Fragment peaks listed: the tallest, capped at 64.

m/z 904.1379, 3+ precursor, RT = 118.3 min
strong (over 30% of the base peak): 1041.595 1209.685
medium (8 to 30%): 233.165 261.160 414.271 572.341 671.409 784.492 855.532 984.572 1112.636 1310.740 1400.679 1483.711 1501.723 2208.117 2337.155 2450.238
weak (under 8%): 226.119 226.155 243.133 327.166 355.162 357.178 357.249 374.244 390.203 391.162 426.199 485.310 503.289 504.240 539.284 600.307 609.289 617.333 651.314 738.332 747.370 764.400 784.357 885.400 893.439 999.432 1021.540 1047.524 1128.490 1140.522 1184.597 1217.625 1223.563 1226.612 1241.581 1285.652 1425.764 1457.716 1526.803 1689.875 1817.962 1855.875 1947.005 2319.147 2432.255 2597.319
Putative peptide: LFIENFEKYTDTPAGEALVSAGPKL (confident)
Modifications: none
Chemical formula: C125H192N28O39
Calculated mass: 2709.3901 Da
Mass error: +0.6 ppm
Backbone bonds with an ion: 22 of 24
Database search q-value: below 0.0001
Peak annotations: 1209.685 [y(13)], 1041.595 [y(11)], 261.160 [b(2)], 855.532 [y(9)], 1112.636 [y(12)], 1501.723 [b(12)], 572.341 [y(6)], 233.165 [a(2)], 671.409 [y(7)], 784.492 [y(8)], 1400.679 [b(11)], 2450.238 [y(23)], 1310.740 [y(14)], 2337.155 [y(22)], 1483.711 [b(12)-H2O], 984.572 [y(10)], 414.271 [y(4)], 2208.117 [y(21)], 485.310 [y(5)], 1526.803 [y(16)], 1184.597 [b(9)], 355.162 [int PAGE], 1285.652 [b(10)], 2319.147 [y(22)-H2O], 1425.764 [y(15)], 357.249 [y(3)], 374.244 [b(3)], 1817.962 [y(18)], 226.155 [int PK], 1689.875 [y(17)], 747.370 [b(6)-NH3], 764.400 [b(6)], 539.284 [int PAGEAL], 426.199 [int PAGEA], 1947.005 [y(19)], 1021.540 [b(8)], 226.119 [int PAG], 243.133 [int IE], 893.439 [b(7)], 2432.255 [y(23)-H2O], 327.166 [int TPAG], 617.333 [b(5)], 357.178 [int IEN], 391.162 [int ENF], 1855.875 [b(16)], 503.289 [b(4)], 2597.319 [y(24)], 600.307 [b(5)-NH3], 390.203 [int FIE]

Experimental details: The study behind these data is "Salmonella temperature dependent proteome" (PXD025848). The sample was prepared from Salmonella enterica subsp. enterica serovar Typhimurium str. 14028S. Experimental condition: strain: 14028s (NCTC 12023); genotype: wild type; material: whole cell lysate; treatment: growth temperature 20 °C; medium: LB medium. Cleavage enzyme: trypsin. Instrument of acquisition: Q Exactive.